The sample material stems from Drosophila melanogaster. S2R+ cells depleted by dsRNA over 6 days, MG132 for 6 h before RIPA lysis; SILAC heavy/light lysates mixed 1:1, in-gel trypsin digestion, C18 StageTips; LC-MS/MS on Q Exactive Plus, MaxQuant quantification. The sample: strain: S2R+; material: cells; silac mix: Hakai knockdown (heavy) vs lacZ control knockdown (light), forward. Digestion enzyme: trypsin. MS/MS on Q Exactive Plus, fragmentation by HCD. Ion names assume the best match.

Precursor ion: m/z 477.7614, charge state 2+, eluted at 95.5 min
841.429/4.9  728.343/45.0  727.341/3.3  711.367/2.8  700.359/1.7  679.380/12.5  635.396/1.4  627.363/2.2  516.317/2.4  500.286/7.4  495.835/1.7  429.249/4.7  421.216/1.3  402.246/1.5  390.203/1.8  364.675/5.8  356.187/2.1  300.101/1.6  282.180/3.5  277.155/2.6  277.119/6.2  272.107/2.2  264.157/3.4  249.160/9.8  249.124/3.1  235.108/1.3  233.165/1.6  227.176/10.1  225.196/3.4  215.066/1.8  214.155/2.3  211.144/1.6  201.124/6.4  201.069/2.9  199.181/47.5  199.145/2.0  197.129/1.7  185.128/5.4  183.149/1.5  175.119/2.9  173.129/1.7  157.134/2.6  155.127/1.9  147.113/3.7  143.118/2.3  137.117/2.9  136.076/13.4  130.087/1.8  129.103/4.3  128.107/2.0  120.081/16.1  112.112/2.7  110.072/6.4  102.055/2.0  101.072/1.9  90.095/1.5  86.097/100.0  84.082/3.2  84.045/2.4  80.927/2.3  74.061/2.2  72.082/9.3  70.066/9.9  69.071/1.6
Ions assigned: 185.13 is y1 | 282.18 is y2 | 429.25 is y3 | 500.29 is y4 | 728.34 is y5 | 364.68 is y5(2+) | 841.43 is y6 | 421.22 is y6(2+) | 227.18 is b2 | 199.18 is a2 | 272.11 is internal C[Nethylmaleimide]A-CO | 300.10 is internal C[Nethylmaleimide]A | 70.07 is imm P | 86.10 is imm L/I | 120.08 is imm F
Ranking:
  LIC[Nethylmaleimide]AFPR[Label:13C(6)15N(4)] - 99%
Modifications: N-ethylmaleimide on C3 and a heavy SILAC label on R7
Theoretical neutral mass: 953.5032 Da
Mass error: +5.3 ppm
Backbone bonds with an ion: 6 of 6
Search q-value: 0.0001
Stretches of unproven order: none